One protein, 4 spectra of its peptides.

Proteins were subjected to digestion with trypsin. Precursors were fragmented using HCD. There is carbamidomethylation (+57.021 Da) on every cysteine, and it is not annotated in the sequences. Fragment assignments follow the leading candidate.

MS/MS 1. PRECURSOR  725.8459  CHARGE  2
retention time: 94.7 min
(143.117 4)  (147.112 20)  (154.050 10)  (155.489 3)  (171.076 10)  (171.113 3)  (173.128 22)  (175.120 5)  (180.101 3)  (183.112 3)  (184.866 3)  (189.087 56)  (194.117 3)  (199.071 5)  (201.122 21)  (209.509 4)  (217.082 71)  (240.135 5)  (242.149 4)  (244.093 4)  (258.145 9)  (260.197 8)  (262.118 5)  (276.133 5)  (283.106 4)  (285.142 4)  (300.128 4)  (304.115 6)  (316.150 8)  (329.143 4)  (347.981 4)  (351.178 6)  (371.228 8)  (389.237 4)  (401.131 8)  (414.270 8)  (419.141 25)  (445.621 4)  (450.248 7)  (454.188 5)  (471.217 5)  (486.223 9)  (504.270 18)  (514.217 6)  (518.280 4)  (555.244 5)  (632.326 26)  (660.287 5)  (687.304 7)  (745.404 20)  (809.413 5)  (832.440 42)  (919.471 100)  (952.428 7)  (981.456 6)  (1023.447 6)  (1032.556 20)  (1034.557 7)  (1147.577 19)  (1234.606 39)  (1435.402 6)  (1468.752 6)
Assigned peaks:
147.112 → y1 +K
260.197 → y2 +I
389.237 → y3 +E
504.270 → y4 +D
632.326 → y5 +Q
745.404 → y6 +I
832.440 → y7 +S
919.471 → y8 +S
1032.556 → y9 +L
1147.577 → y10 +D
1234.606 → y11 +S
217.082 → b2 +SE
304.115 → b3 +S
419.141 → b4 +D
371.228 → y3-H2O
199.071 → b2-H2O
401.131 → b4-H2O
514.217 → b5-H2O
189.087 → a2
173.128 → internal LS-CO
183.112 → internal LS-H2O
201.122 → internal LS
242.149 → internal IQ
244.093 → internal QD
316.150 → internal SDL
Candidate peptides:
- SESDLSSIQDEIK [0.99]

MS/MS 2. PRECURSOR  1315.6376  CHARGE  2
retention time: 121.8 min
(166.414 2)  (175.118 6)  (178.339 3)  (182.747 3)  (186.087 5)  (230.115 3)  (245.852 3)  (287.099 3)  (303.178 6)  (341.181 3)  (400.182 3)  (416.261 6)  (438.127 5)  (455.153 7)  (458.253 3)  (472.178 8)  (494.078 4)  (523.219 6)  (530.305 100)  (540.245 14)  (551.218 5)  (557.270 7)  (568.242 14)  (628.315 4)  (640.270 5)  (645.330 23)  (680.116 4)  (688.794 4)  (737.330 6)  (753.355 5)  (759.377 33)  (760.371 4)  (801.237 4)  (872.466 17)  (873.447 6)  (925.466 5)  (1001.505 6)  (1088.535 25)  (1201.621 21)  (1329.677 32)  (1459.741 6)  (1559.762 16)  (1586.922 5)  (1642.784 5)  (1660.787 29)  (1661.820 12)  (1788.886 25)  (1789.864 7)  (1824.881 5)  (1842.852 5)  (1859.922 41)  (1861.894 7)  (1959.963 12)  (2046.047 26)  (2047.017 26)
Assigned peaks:
175.118 → y1 +R
303.178 → y2 +Q
416.261 → y3 +L
530.305 → y4 +N
645.330 → y5 +N[Deamidated]
759.377 → y6 +N
872.466 → y7 +I
1001.505 → y8 +E
1088.535 → y9 +S
1201.621 → y10 +L
1329.677 → y12 +GA
1559.762 → y14 +TE
1660.787 → y15 +T
1788.886 → y16 +Q
1859.922 → y17 +A
2046.047 → y19 +SV
186.087 → b2 +NA
472.178 → b5 +NDG
628.315 → y5-NH3
1642.784 → y15-H2O
1842.852 → y17-NH3
455.153 → b5-NH3
568.242 → b6-NH3
753.355 → b8-H2O
230.115 → internal QT
287.099 → internal NDG
400.182 → internal NDGI
Candidate peptides:
- NANDGISVAQTTEGALSEINN[Deamidated]NLQR [0.85]
- NANDGISVAQTTEGALSEINNN[Deamidated]LQR [0.15]
Positional isomers that this scan does not fully resolve.

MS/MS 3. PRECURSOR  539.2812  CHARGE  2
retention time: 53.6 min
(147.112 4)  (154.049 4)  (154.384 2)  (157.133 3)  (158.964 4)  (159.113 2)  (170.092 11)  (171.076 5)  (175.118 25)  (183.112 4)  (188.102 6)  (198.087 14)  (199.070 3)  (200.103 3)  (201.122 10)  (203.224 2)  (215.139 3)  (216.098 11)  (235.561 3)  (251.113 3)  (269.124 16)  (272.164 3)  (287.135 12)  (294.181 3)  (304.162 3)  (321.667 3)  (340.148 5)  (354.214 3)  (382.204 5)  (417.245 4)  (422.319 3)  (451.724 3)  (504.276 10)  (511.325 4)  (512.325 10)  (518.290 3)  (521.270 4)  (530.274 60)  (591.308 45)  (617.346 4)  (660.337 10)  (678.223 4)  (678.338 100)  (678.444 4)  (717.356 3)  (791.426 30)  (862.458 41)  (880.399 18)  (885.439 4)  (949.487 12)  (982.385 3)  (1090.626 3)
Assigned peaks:
175.118 → y1 +R
304.162 → y2 +E
417.245 → y3 +I
504.276 → y4 +S
591.308 → y5 +S
678.338 → y6 +S
791.426 → y7 +L
862.458 → y8 +A
949.487 → y9 +S
216.098 → b2 +QS
287.135 → b3 +A
660.337 → y6-H2O
198.087 → b2-H2O
199.070 → b2-NH3
269.124 → b3-H2O
382.204 → b4-H2O
885.439 → b9-H2O
188.102 → a2
530.274 → p-H2O²⁺
183.112 → internal LS-H2O
201.122 → internal LS
Candidate peptides:
- QSALSSSIER [0.99]

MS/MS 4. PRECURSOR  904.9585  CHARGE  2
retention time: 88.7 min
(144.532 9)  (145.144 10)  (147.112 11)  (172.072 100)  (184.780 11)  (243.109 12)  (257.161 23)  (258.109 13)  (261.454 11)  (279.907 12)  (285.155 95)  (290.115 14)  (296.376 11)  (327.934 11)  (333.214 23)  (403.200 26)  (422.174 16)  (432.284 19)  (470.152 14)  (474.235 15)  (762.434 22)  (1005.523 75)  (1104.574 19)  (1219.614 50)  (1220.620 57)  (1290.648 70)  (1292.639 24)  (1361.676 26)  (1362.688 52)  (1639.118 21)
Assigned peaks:
147.112 → y1 +K
333.214 → y3 +SV
432.284 → y4 +V
762.434 → y8
1005.523 → y10 +NE
1104.574 → y11 +V
1219.614 → y12 +D
1290.648 → y13 +A
1361.676 → y14 +A
172.072 → b2 +GN
285.155 → b3 +L
257.161 → a3
258.109 → internal AAD
1220.620 → y12 13C
Candidate peptides:
- GNLYAADVNETTGAVSVK [0.99]

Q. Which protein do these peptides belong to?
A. Flagellin (fliC, P04949, Escherichia coli).

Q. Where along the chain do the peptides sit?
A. QSALSSSIER (22-31), NANDGISVAQTTEGALSEINNNLQR (67-91), SESDLSSIQDEIK (105-117), GNLYAADVNETTGAVSVK (325-342).

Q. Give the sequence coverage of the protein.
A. 66 out of 498 residues (13%).